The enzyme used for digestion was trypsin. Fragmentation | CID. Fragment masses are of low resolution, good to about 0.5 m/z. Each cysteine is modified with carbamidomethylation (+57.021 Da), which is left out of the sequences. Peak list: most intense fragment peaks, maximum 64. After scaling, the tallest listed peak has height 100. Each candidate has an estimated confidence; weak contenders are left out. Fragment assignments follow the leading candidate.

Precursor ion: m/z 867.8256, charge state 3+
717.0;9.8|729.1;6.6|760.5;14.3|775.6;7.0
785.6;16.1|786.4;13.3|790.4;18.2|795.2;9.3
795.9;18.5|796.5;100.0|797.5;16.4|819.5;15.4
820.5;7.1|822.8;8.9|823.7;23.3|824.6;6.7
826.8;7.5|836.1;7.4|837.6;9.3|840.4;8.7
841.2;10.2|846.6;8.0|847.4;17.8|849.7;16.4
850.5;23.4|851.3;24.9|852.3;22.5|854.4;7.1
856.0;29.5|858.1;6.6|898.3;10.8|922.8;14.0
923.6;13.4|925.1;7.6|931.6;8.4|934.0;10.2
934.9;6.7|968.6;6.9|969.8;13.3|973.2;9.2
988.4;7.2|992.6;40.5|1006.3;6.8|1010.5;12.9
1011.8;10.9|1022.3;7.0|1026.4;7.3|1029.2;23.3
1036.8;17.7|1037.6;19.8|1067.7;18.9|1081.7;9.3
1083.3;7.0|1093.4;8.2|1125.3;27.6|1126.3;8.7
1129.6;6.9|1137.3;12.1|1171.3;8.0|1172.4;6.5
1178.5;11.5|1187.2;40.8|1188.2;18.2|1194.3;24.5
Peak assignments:
931.6: y8
1129.6: y10 +PT
717.0: y13++ +ATM
760.5: y14++ +S
1036.8: y19++
1093.4: y20++ +I
1187.2: y22++ +TS
968.6: b9
1081.7: b10 +L
Candidate: LNTSIQVVLLSATMPTDVLEVTKK selected as M+1
Probability correct: 0.45
Precursor neutral mass: 2600.455 Da (M+1 peak)